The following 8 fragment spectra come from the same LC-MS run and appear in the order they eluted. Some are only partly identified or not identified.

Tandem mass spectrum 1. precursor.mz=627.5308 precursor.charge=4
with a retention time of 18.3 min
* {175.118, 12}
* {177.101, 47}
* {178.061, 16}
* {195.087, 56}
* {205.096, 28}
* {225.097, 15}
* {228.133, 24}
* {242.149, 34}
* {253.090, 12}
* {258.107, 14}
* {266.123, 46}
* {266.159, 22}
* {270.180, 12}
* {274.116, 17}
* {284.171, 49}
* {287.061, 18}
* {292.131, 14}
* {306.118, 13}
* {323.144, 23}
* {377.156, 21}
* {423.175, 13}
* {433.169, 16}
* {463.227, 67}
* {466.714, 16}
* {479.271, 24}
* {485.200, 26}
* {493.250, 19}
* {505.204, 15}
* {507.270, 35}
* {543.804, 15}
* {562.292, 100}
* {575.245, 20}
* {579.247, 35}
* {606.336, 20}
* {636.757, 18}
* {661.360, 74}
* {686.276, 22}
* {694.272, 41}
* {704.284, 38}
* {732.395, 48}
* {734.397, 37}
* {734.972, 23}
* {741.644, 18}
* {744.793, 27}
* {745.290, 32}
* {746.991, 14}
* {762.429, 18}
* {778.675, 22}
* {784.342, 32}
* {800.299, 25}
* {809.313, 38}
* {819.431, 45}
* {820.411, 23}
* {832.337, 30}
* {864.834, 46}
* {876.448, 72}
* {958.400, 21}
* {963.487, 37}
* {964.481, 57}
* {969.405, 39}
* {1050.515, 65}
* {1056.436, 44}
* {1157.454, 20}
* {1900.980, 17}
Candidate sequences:
1) GVLQGHAVQETDDTSHQEAAC[+45.9877]HK - 90%
Protein match: Alpha-1-antiproteinase (SERPINA1, P34955) | Protein positions: 25-47
Identified fragments:
* {175.118, 12} n/a
* {177.101, 47} n/a
* {178.061, 16} n/a
* {195.087, 56} n/a
* {205.096, 28} n/a
* {225.097, 15} n/a
* {228.133, 24} n/a
* {242.149, 34} n/a
* {253.090, 12} n/a
* {258.107, 14} n/a
* {266.123, 46} int GHA
* {266.159, 22} y_2-H2O
* {270.180, 12} b_3
* {274.116, 17} n/a
* {284.171, 49} y_2
* {287.061, 18} n/a
* {292.131, 14} n/a
* {306.118, 13} n/a
* {323.144, 23} int QGH
* {377.156, 21} n/a
* {423.175, 13} n/a
* {433.169, 16} y_3
* {463.227, 67} n/a
* {466.714, 16} n/a
* {479.271, 24} n/a
* {485.200, 26} y_8++
* {493.250, 19} n/a
* {505.204, 15} n/a
* {507.270, 35} n/a
* {543.804, 15} n/a
* {562.292, 100} n/a
* {575.245, 20} y_5
* {579.247, 35} y_10++
* {606.336, 20} n/a
* {636.757, 18} y_11++
* {661.360, 74} n/a
* {686.276, 22} y_6-H2O
* {694.272, 41} y_12++
* {704.284, 38} y_6
* {732.395, 48} n/a
* {734.397, 37} n/a
* {734.972, 23} n/a
* {741.644, 18} n/a
* {744.793, 27} y_13++
* {745.290, 32} y_13++ isotope
* {746.991, 14} n/a
* {762.429, 18} b_8
* {778.675, 22} n/a
* {784.342, 32} y_21+++
* {800.299, 25} y_14-H2O++
* {809.313, 38} y_14++
* {819.431, 45} n/a
* {820.411, 23} n/a
* {832.337, 30} y_7
* {864.834, 46} y_15-NH3++
* {876.448, 72} n/a
* {958.400, 21} y_17++
* {963.487, 37} n/a
* {964.481, 57} n/a
* {969.405, 39} y_8
* {1050.515, 65} n/a
* {1056.436, 44} y_9
* {1157.454, 20} n/a
* {1900.980, 17} n/a

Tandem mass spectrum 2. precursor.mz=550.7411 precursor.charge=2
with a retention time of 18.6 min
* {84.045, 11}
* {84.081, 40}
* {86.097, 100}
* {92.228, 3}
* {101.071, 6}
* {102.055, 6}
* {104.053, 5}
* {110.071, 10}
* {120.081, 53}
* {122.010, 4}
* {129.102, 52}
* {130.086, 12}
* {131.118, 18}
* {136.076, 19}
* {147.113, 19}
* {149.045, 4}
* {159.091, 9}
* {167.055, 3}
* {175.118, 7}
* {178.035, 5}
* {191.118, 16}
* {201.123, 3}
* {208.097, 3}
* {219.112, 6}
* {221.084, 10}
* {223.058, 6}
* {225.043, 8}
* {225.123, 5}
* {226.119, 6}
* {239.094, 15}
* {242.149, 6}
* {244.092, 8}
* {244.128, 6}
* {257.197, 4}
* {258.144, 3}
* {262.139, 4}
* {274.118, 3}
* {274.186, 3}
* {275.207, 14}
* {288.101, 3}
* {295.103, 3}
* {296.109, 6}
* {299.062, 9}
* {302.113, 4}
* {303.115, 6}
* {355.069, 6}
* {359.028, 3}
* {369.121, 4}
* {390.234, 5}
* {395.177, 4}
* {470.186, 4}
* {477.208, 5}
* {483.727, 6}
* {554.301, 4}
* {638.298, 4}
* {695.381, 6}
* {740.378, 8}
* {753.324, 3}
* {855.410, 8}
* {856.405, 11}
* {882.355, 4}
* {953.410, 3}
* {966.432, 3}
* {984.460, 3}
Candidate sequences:
1) FAEDKDVC[+45.9877]K - 90%
Protein match: Albumin (ALB, P02769) | Protein positions: 332-340
Identified fragments:
* {84.045, 11} imm E-H2O
* {84.081, 40} imm K-NH3
* {86.097, 100} n/a
* {92.228, 3} n/a
* {101.071, 6} n/a
* {102.055, 6} imm E
* {104.053, 5} n/a
* {110.071, 10} n/a
* {120.081, 53} imm F
* {122.010, 4} n/a
* {129.102, 52} y_1-H2O
* {130.086, 12} y_1-NH3
* {131.118, 18} n/a
* {136.076, 19} n/a
* {147.113, 19} y_1
* {149.045, 4} n/a
* {159.091, 9} n/a
* {167.055, 3} n/a
* {175.118, 7} n/a
* {178.035, 5} n/a
* {191.118, 16} a_2
* {201.123, 3} n/a
* {208.097, 3} n/a
* {219.112, 6} b_2
* {221.084, 10} n/a
* {223.058, 6} n/a
* {225.043, 8} n/a
* {225.123, 5} n/a
* {226.119, 6} n/a
* {239.094, 15} n/a
* {242.149, 6} n/a
* {244.092, 8} n/a
* {244.128, 6} n/a
* {257.197, 4} n/a
* {258.144, 3} n/a
* {262.139, 4} n/a
* {274.118, 3} n/a
* {274.186, 3} n/a
* {275.207, 14} n/a
* {288.101, 3} n/a
* {295.103, 3} n/a
* {296.109, 6} y_2
* {299.062, 9} n/a
* {302.113, 4} n/a
* {303.115, 6} n/a
* {355.069, 6} n/a
* {359.028, 3} n/a
* {369.121, 4} n/a
* {390.234, 5} n/a
* {395.177, 4} y_3
* {470.186, 4} n/a
* {477.208, 5} y_8++
* {483.727, 6} n/a
* {554.301, 4} n/a
* {638.298, 4} y_5
* {695.381, 6} n/a
* {740.378, 8} n/a
* {753.324, 3} y_6
* {855.410, 8} n/a
* {856.405, 11} n/a
* {882.355, 4} n/a
* {953.410, 3} y_8
* {966.432, 3} n/a
* {984.460, 3} n/a

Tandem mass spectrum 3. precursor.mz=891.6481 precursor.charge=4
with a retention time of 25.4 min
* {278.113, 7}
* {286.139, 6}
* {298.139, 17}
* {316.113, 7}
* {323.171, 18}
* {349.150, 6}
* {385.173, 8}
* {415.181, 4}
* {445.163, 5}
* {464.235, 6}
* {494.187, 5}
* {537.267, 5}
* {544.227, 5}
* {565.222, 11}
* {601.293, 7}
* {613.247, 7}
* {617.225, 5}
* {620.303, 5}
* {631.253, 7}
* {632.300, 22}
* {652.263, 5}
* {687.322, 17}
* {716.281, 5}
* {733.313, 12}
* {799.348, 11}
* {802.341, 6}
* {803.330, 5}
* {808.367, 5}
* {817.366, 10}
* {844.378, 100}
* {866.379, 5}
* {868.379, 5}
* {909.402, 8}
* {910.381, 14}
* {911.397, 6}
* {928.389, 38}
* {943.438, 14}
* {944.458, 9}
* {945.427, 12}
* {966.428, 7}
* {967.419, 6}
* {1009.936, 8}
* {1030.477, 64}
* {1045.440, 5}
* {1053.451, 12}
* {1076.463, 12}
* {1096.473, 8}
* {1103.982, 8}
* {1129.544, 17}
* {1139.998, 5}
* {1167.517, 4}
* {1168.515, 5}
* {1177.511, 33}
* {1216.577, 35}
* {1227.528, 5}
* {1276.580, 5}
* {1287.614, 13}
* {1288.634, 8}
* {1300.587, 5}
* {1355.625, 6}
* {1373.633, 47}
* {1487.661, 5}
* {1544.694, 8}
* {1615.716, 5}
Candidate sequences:
1) VEGEESPAEP(+15.99)AATATSSNSDAGNPVTMQESHTESK at M+2 - 90%
Mods: oxidation on P10 | Protein match: Protein phosphatase 1B (PPM1B, A0A8C0N3R5) | Protein positions: 423-457 | Residues the ladder does not order: V1-G3, P7-A8, P10-A14, S19-D20, E29-S30, T32-K35
Identified fragments:
* {278.113, 7} n/a
* {286.139, 6} b_3
* {298.139, 17} int PAE
* {316.113, 7} int EGE
* {323.171, 18} n/a
* {349.150, 6} n/a
* {385.173, 8} int ESPA
* {415.181, 4} b_4
* {445.163, 5} n/a
* {464.235, 6} y_4
* {494.187, 5} n/a
* {537.267, 5} n/a
* {544.227, 5} b_5
* {565.222, 11} n/a
* {601.293, 7} y_5
* {613.247, 7} b_6-H2O
* {617.225, 5} n/a
* {620.303, 5} n/a
* {631.253, 7} b_6
* {632.300, 22} n/a
* {652.263, 5} n/a
* {687.322, 17} y_12++
* {716.281, 5} n/a
* {733.313, 12} n/a
* {799.348, 11} b_8
* {802.341, 6} n/a
* {803.330, 5} n/a
* {808.367, 5} y_15++
* {817.366, 10} y_7
* {844.378, 100} n/a
* {866.379, 5} n/a
* {868.379, 5} n/a
* {909.402, 8} y_17++
* {910.381, 14} b_9-H2O
* {911.397, 6} n/a
* {928.389, 38} b_9
* {943.438, 14} n/a
* {944.458, 9} n/a
* {945.427, 12} y_8
* {966.428, 7} y_18++
* {967.419, 6} n/a
* {1009.936, 8} y_19++
* {1030.477, 64} n/a
* {1045.440, 5} n/a
* {1053.451, 12} y_20++
* {1076.463, 12} y_9
* {1096.473, 8} n/a
* {1103.982, 8} y_21++
* {1129.544, 17} n/a
* {1139.998, 5} n/a
* {1167.517, 4} n/a
* {1168.515, 5} n/a
* {1177.511, 33} y_10
* {1216.577, 35} n/a
* {1227.528, 5} n/a
* {1276.580, 5} y_11
* {1287.614, 13} n/a
* {1288.634, 8} n/a
* {1300.587, 5} n/a
* {1355.625, 6} y_12-H2O
* {1373.633, 47} y_12
* {1487.661, 5} y_13
* {1544.694, 8} y_14
* {1615.716, 5} y_15

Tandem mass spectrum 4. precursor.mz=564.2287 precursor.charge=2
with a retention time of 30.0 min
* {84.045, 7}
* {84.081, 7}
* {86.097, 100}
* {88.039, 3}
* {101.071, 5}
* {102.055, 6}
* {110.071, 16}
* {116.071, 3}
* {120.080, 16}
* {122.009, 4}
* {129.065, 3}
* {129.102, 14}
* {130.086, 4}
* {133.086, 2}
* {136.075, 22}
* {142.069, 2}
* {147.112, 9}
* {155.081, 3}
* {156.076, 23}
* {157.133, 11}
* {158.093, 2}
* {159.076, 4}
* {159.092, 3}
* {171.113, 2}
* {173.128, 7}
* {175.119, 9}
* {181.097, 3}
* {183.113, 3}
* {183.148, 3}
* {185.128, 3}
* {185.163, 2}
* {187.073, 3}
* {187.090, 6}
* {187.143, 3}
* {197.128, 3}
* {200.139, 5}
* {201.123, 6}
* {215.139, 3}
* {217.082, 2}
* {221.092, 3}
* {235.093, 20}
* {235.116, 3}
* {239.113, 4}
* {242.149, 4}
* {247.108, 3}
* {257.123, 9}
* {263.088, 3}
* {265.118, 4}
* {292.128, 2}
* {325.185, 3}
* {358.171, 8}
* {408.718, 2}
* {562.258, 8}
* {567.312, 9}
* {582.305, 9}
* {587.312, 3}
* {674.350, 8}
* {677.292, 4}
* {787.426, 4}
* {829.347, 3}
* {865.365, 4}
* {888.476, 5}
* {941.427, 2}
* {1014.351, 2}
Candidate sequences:
1) IC[+45.9877]STDGFTTH - 85%
2) none of these - 15%
Identified fragments:
* {84.045, 7} n/a
* {84.081, 7} n/a
* {86.097, 100} imm L/I
* {88.039, 3} imm D
* {101.071, 5} n/a
* {102.055, 6} n/a
* {110.071, 16} imm H
* {116.071, 3} n/a
* {120.080, 16} imm F
* {122.009, 4} n/a
* {129.065, 3} n/a
* {129.102, 14} n/a
* {130.086, 4} n/a
* {133.086, 2} n/a
* {136.075, 22} n/a
* {142.069, 2} n/a
* {147.112, 9} n/a
* {155.081, 3} n/a
* {156.076, 23} y_1
* {157.133, 11} n/a
* {158.093, 2} n/a
* {159.076, 4} n/a
* {159.092, 3} n/a
* {171.113, 2} n/a
* {173.128, 7} n/a
* {175.119, 9} n/a
* {181.097, 3} n/a
* {183.113, 3} n/a
* {183.148, 3} n/a
* {185.128, 3} n/a
* {185.163, 2} n/a
* {187.073, 3} n/a
* {187.090, 6} n/a
* {187.143, 3} n/a
* {197.128, 3} n/a
* {200.139, 5} n/a
* {201.123, 6} n/a
* {215.139, 3} n/a
* {217.082, 2} int TD
* {221.092, 3} n/a
* {235.093, 20} a_2
* {235.116, 3} n/a
* {239.113, 4} y_2-H2O
* {242.149, 4} n/a
* {247.108, 3} n/a
* {257.123, 9} y_2
* {263.088, 3} b_2
* {265.118, 4} n/a
* {292.128, 2} n/a
* {325.185, 3} n/a
* {358.171, 8} y_3
* {408.718, 2} n/a
* {562.258, 8} y_5
* {567.312, 9} n/a
* {582.305, 9} n/a
* {587.312, 3} n/a
* {674.350, 8} n/a
* {677.292, 4} y_6
* {787.426, 4} n/a
* {829.347, 3} n/a
* {865.365, 4} y_8
* {888.476, 5} n/a
* {941.427, 2} n/a
* {1014.351, 2} y_9

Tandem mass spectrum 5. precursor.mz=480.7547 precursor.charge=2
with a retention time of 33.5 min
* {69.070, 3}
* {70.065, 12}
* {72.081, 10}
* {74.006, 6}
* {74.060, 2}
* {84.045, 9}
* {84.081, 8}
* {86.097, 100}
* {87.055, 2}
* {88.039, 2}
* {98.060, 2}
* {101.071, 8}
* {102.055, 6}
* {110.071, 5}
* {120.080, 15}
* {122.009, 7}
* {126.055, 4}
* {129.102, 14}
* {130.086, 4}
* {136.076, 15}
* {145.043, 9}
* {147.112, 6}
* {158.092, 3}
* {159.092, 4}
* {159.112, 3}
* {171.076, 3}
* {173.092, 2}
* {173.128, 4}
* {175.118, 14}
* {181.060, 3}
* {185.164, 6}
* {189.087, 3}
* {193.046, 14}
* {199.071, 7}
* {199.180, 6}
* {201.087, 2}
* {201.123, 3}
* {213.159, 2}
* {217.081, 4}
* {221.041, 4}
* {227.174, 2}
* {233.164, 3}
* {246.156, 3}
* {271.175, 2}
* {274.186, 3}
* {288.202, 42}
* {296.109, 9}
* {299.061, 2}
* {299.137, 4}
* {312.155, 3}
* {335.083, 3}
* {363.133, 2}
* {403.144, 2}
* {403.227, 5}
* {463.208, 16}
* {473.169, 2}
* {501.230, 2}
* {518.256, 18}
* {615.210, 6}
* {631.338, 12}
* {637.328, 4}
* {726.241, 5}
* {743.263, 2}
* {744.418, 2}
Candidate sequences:
1) ESILN(+0.98)DIR - 99%
Mods: deamidation on N5 | Precursor mass error: +2.6 ppm | Protein match: mitogen-activated protein kinase kinase kinase (MAP3K5, A0A8C0M897) | Protein positions: 266-273 | Residues the ladder does not order: E1-S2
Identified fragments:
* {69.070, 3} n/a
* {70.065, 12} n/a
* {72.081, 10} n/a
* {74.006, 6} n/a
* {74.060, 2} n/a
* {84.045, 9} imm E-H2O
* {84.081, 8} n/a
* {86.097, 100} imm L/I
* {87.055, 2} n/a
* {88.039, 2} imm D
* {98.060, 2} n/a
* {101.071, 8} n/a
* {102.055, 6} a_1
* {110.071, 5} n/a
* {120.080, 15} n/a
* {122.009, 7} n/a
* {126.055, 4} n/a
* {129.102, 14} n/a
* {130.086, 4} n/a
* {136.076, 15} n/a
* {145.043, 9} n/a
* {147.112, 6} n/a
* {158.092, 3} y_1-NH3
* {159.092, 4} n/a
* {159.112, 3} n/a
* {171.076, 3} n/a
* {173.092, 2} n/a
* {173.128, 4} int SI-CO
* {175.118, 14} y_1
* {181.060, 3} n/a
* {185.164, 6} n/a
* {189.087, 3} a_2
* {193.046, 14} n/a
* {199.071, 7} b_2-H2O
* {199.180, 6} int IL-CO
* {201.087, 2} n/a
* {201.123, 3} int SI
* {213.159, 2} n/a
* {217.081, 4} b_2
* {221.041, 4} n/a
* {227.174, 2} int IL
* {233.164, 3} n/a
* {246.156, 3} n/a
* {271.175, 2} y_2-NH3
* {274.186, 3} n/a
* {288.202, 42} y_2
* {296.109, 9} n/a
* {299.061, 2} n/a
* {299.137, 4} n/a
* {312.155, 3} b_3-H2O
* {335.083, 3} n/a
* {363.133, 2} n/a
* {403.144, 2} n/a
* {403.227, 5} y_3
* {463.208, 16} n/a
* {473.169, 2} n/a
* {501.230, 2} y_4-NH3
* {518.256, 18} y_4
* {615.210, 6} n/a
* {631.338, 12} y_5
* {637.328, 4} n/a
* {726.241, 5} n/a
* {743.263, 2} n/a
* {744.418, 2} y_6

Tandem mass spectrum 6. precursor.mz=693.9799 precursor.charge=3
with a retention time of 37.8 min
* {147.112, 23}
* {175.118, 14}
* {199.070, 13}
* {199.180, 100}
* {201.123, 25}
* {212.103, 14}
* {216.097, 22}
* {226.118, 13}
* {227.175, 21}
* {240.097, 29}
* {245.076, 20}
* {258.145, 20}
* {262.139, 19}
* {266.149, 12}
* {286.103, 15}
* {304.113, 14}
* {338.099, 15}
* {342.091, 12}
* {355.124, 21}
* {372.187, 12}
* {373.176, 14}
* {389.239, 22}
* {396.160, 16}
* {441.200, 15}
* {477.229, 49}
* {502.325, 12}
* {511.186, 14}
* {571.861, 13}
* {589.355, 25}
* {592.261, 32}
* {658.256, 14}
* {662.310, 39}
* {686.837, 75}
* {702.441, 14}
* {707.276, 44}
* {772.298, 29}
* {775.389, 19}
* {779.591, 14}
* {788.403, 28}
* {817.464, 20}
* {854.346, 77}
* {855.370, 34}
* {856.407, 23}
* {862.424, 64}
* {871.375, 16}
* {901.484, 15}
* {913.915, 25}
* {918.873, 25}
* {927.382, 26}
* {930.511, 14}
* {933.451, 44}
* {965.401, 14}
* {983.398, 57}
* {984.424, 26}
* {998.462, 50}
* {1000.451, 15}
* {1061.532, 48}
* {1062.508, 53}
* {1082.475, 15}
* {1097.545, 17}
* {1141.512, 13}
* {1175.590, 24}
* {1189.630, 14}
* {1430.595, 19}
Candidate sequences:
1) IINN(+0.98)GHSFNVEFDDSQDK - 75%
2) IIN(+0.98)NGHSFNVEFDDSQDK - 15%
3) IINNGHSFN(+0.98)VEFDDSQDK - 5%
The site of the modification is ambiguous.
Protein match: Carbonic anhydrase (CA2, A0A8C0MM32) | Protein positions: 97-114
Identified fragments for the first candidate:
* {147.112, 23} y_1
* {175.118, 14} n/a
* {199.070, 13} n/a
* {199.180, 100} a_2
* {201.123, 25} n/a
* {212.103, 14} n/a
* {216.097, 22} n/a
* {226.118, 13} n/a
* {227.175, 21} b_2
* {240.097, 29} n/a
* {245.076, 20} n/a
* {258.145, 20} n/a
* {262.139, 19} y_2
* {266.149, 12} n/a
* {286.103, 15} n/a
* {304.113, 14} n/a
* {338.099, 15} n/a
* {342.091, 12} n/a
* {355.124, 21} n/a
* {372.187, 12} y_3-H2O
* {373.176, 14} y_3-NH3
* {389.239, 22} n/a
* {396.160, 16} n/a
* {441.200, 15} n/a
* {477.229, 49} y_4
* {502.325, 12} n/a
* {511.186, 14} n/a
* {571.861, 13} n/a
* {589.355, 25} n/a
* {592.261, 32} y_5
* {658.256, 14} n/a
* {662.310, 39} n/a
* {686.837, 75} n/a
* {702.441, 14} n/a
* {707.276, 44} y_6
* {772.298, 29} n/a
* {775.389, 19} n/a
* {779.591, 14} n/a
* {788.403, 28} n/a
* {817.464, 20} n/a
* {854.346, 77} y_7
* {855.370, 34} n/a
* {856.407, 23} n/a
* {862.424, 64} n/a
* {871.375, 16} n/a
* {901.484, 15} n/a
* {913.915, 25} n/a
* {918.873, 25} y_16-NH3++
* {927.382, 26} y_16++
* {930.511, 14} n/a
* {933.451, 44} n/a
* {965.401, 14} y_8-H2O
* {983.398, 57} y_8
* {984.424, 26} n/a
* {998.462, 50} b_9
* {1000.451, 15} n/a
* {1061.532, 48} n/a
* {1062.508, 53} n/a
* {1082.475, 15} y_9
* {1097.545, 17} b_10
* {1141.512, 13} n/a
* {1175.590, 24} n/a
* {1189.630, 14} n/a
* {1430.595, 19} y_12

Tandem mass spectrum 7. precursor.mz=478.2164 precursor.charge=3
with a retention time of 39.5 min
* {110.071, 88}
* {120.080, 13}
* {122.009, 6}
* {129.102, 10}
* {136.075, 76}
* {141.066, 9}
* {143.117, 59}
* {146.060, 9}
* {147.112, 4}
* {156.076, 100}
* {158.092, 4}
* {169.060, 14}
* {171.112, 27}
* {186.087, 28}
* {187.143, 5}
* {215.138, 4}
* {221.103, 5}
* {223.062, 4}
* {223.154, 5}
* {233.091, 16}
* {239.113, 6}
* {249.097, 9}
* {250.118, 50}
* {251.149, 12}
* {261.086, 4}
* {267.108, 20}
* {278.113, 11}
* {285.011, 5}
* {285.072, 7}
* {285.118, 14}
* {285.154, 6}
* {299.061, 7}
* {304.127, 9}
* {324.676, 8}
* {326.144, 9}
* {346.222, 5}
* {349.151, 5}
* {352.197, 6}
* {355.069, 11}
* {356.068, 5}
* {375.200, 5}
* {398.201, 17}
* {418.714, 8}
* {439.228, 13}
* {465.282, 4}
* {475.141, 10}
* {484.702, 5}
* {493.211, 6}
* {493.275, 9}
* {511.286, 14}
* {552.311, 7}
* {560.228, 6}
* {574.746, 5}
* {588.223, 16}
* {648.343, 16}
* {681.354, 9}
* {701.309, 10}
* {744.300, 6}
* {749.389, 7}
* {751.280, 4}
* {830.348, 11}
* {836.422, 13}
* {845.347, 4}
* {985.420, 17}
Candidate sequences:
1) VANYC[+45.9877]STHLLEH - 90%
Protein match: Protein phosphatase 1B (PPM1B, A0A8C0N3R5) | Protein positions: 67-78
Identified fragments:
* {110.071, 88} imm H
* {120.080, 13} n/a
* {122.009, 6} n/a
* {129.102, 10} n/a
* {136.075, 76} imm Y
* {141.066, 9} n/a
* {143.117, 59} a_2
* {146.060, 9} n/a
* {147.112, 4} n/a
* {156.076, 100} y_1
* {158.092, 4} int AN-CO
* {169.060, 14} n/a
* {171.112, 27} b_2
* {186.087, 28} int AN
* {187.143, 5} n/a
* {215.138, 4} n/a
* {221.103, 5} int TH-H2O
* {223.062, 4} n/a
* {223.154, 5} int HL-CO
* {233.091, 16} n/a
* {239.113, 6} int TH
* {249.097, 9} n/a
* {250.118, 50} int NY-CO
* {251.149, 12} int HL
* {261.086, 4} n/a
* {267.108, 20} y_2-H2O
* {278.113, 11} int NY
* {285.011, 5} n/a
* {285.072, 7} n/a
* {285.118, 14} y_2
* {285.154, 6} b_3
* {299.061, 7} n/a
* {304.127, 9} n/a
* {324.676, 8} y_5++
* {326.144, 9} int STH
* {346.222, 5} n/a
* {349.151, 5} int ANY
* {352.197, 6} int THL
* {355.069, 11} n/a
* {356.068, 5} n/a
* {375.200, 5} y_6++
* {398.201, 17} y_3
* {418.714, 8} y_7++
* {439.228, 13} int STHL
* {465.282, 4} int THLL
* {475.141, 10} int C[+45.9877]STH
* {484.702, 5} n/a
* {493.211, 6} y_8++
* {493.275, 9} y_4-H2O
* {511.286, 14} y_4
* {552.311, 7} n/a
* {560.228, 6} n/a
* {574.746, 5} y_9++
* {588.223, 16} n/a
* {648.343, 16} y_5
* {681.354, 9} n/a
* {701.309, 10} n/a
* {744.300, 6} n/a
* {749.389, 7} y_6
* {751.280, 4} n/a
* {830.348, 11} n/a
* {836.422, 13} y_7
* {845.347, 4} n/a
* {985.420, 17} y_8

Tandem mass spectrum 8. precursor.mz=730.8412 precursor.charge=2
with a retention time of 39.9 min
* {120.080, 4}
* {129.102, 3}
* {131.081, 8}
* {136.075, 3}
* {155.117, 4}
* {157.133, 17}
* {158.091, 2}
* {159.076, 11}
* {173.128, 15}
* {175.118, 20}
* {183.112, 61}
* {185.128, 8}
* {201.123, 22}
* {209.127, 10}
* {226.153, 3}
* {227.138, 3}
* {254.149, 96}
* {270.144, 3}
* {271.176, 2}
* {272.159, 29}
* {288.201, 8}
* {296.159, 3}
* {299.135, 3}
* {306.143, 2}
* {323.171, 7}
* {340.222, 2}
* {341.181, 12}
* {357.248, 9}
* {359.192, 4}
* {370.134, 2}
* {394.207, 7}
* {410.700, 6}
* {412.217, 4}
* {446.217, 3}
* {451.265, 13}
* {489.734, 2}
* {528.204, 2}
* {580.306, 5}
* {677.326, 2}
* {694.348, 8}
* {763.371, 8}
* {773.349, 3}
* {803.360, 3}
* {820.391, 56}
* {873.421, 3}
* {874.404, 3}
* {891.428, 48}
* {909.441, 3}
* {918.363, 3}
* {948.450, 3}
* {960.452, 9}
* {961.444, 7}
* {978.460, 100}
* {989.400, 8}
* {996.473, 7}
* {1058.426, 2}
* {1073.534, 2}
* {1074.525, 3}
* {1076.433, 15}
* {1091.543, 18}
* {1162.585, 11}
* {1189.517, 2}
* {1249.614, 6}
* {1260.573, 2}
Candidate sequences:
1) LSALSAGS(+79.97)NEYLR - 99%
Mods: phosphorylation on S8 | Precursor mass error: -2.0 ppm | Protein match: mitogen-activated protein kinase kinase kinase (MAP3K5, A0A8C0M897) | Protein positions: 943-955 | Residues the ladder does not order: L1-S2, G7-S8
Identified fragments:
* {120.080, 4} n/a
* {129.102, 3} n/a
* {131.081, 8} int SA-CO
* {136.075, 3} imm Y
* {155.117, 4} n/a
* {157.133, 17} int AL-CO
* {158.091, 2} y_1-NH3
* {159.076, 11} int SA
* {173.128, 15} a_2
* {175.118, 20} y_1
* {183.112, 61} b_2-H2O
* {185.128, 8} int AL
* {201.123, 22} b_2
* {209.127, 10} n/a
* {226.153, 3} n/a
* {227.138, 3} n/a
* {254.149, 96} b_3-H2O
* {270.144, 3} n/a
* {271.176, 2} y_2-NH3
* {272.159, 29} b_3
* {288.201, 8} y_2
* {296.159, 3} n/a
* {299.135, 3} n/a
* {306.143, 2} n/a
* {323.171, 7} n/a
* {340.222, 2} n/a
* {341.181, 12} n/a
* {357.248, 9} n/a
* {359.192, 4} int SALS
* {370.134, 2} n/a
* {394.207, 7} n/a
* {410.700, 6} y_7-H3PO4++
* {412.217, 4} n/a
* {446.217, 3} y_8-H3PO4++
* {451.265, 13} y_3
* {489.734, 2} y_9-H3PO4++
* {528.204, 2} n/a
* {580.306, 5} y_4
* {677.326, 2} y_5-NH3
* {694.348, 8} y_5
* {763.371, 8} y_6-H3PO4
* {773.349, 3} n/a
* {803.360, 3} n/a
* {820.391, 56} y_7-H3PO4
* {873.421, 3} n/a
* {874.404, 3} n/a
* {891.428, 48} y_8-H3PO4
* {909.441, 3} n/a
* {918.363, 3} y_7
* {948.450, 3} n/a
* {960.452, 9} n/a
* {961.444, 7} n/a
* {978.460, 100} y_9-H3PO4
* {989.400, 8} y_8
* {996.473, 7} n/a
* {1058.426, 2} y_9-H2O
* {1073.534, 2} n/a
* {1074.525, 3} n/a
* {1076.433, 15} y_9
* {1091.543, 18} y_10-H3PO4
* {1162.585, 11} y_11-H3PO4
* {1189.517, 2} y_10
* {1249.614, 6} y_12-H3PO4
* {1260.573, 2} n/a

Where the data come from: Sample: Canis lupus familiaris. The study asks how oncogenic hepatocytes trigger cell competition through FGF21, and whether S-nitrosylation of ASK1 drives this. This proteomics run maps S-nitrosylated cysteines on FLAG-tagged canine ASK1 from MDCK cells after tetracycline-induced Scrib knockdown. MDCK cells with Tet-induced Scrib shRNA, biotin-switch assay, S-nitrosylated cysteines labelled with iodoTMT, anti-FLAG immunoprecipitation of ASK1, tryptic digestion, LC-MS/MS on Q Exactive. Sample details: strain: MDCK; material: cells; genotype: FLAG-tagged ASK1 stable expression with tetracycline-inducible Scrib shRNA; extract: biotin switch, anti-FLAG immunoprecipitation of ASK1, trypsin digest. The protease here was trypsin. Tandem mass spectra were obtained on Q Exactive.